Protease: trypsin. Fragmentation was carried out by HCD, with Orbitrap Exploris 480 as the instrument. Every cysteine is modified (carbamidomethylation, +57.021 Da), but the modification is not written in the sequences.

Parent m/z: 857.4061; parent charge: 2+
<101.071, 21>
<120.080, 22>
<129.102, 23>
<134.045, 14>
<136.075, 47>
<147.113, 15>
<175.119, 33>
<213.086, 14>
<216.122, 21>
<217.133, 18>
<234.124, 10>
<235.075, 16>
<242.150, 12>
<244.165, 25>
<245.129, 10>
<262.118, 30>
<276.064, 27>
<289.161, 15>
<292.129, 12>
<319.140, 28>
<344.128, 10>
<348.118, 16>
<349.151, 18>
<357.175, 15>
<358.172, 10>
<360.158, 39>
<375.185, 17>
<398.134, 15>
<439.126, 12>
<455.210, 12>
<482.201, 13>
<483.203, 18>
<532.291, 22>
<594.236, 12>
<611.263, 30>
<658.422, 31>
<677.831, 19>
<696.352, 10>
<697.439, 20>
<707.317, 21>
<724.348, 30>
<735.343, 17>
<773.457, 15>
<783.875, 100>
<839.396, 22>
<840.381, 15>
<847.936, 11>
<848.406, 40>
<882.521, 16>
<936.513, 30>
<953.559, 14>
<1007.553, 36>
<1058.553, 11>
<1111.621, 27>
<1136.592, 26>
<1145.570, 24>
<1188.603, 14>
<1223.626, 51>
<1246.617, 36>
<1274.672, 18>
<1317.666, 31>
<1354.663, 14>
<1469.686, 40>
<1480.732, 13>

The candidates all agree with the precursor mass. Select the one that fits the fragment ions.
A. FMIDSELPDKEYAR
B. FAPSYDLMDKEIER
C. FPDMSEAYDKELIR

Candidate C. Matched b and y ions: 2 for A, 2 for B and 14 for C.

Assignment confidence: almost certain, 99%
Annotated peaks:
120.08,immonium F
136.08,immonium Y
175.12,y1
213.09,PD internal
217.13,a2
245.13,b2
344.13,PDM internal
360.16,b3
658.42,y5
677.83,y11++
735.34,y12++
773.46,y6
783.88,y13++
848.41,parent-H2O++
936.51,y7
1007.55,y8
1136.59,y9
1223.63,y10
1354.66,y11
1469.69,y12